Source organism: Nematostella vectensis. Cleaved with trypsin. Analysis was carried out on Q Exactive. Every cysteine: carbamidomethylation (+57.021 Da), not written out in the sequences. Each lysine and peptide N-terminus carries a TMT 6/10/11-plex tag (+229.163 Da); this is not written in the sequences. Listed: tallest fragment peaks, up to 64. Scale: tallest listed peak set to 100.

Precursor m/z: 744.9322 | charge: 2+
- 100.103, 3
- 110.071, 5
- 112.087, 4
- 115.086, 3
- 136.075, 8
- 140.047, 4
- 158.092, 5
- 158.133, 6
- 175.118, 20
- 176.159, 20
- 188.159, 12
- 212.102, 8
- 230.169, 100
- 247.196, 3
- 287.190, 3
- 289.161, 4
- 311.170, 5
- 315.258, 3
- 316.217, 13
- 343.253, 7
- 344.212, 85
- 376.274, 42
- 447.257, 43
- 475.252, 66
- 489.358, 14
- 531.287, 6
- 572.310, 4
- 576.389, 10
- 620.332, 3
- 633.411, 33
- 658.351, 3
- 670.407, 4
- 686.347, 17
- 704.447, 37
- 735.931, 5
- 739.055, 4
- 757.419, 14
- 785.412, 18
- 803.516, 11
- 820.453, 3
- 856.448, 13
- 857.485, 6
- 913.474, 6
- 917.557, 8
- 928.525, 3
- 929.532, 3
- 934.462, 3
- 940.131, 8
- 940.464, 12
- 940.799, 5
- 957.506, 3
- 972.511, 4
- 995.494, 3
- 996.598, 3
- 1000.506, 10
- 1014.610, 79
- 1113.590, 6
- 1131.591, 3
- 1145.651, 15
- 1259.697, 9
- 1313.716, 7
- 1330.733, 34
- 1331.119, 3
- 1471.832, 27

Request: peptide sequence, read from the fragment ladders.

The uncharged mass of the precursor at m/z 744.9322 (2+) is 1487.850 Da.

Stepping through the y ions from the C-terminus, beginning from water plus a proton (19.018):
y1 376.274: +357.256 = K(+229.16)
y2 489.358: +113.084 = L/I
y3 576.389: +87.031 = S
y4 633.411: +57.022 = G
y5 704.447: +71.036 = A
y6 803.516: +99.069 = V
y7 917.557: +114.041 = N
y8 1014.610: +97.053 = P
y9 1145.651: +131.041 = M
Last y -> MH+ (whole peptide): 343.21 = N with the terminal +229.16

Stepping through the b ions from the N-terminus, beginning from a proton (1.007):
b1 344.212: +343.205 = N with the terminal +229.16
b2 475.252: +131.040 = M
b3 572.310: +97.058 = P
b4 686.347: +114.037 = N
b5 785.412: +99.065 = V
b6 856.448: +71.036 = A
b7 913.474: +57.026 = G
b8 1000.506: +87.032 = S
b9 1113.590: +113.084 = L/I
Final b -> MH+ less water: 357.26 = K(+229.16)

The spectrum matches NMPNVAGSLK, whose calculated mass is 1487.854 Da. The mass differences alone cannot distinguish L from I.

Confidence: near certain
Explained peaks: int. PN at 212.102 | tag ion at 230.169 | int. PNV at 311.170 | a1 at 316.217 | b1 at 344.212 | y1 at 376.274 | a2 at 447.257 | b2 at 475.252 | y2 at 489.358 | b3 at 572.310 | y3 at 576.389 | y4 at 633.411 | a4 at 658.351 | b4 at 686.347 | y5 at 704.447 | parent-H2O^2 at 735.931 | a5 at 757.419 | b5 at 785.412 | y6 at 803.516 | b6 at 856.448 | b7 at 913.474 | y7 at 917.557 | a8 at 972.511 | y8-H2O at 996.598 | b8 at 1000.506 | y8 at 1014.610 | b9 at 1113.590 | y9 at 1145.651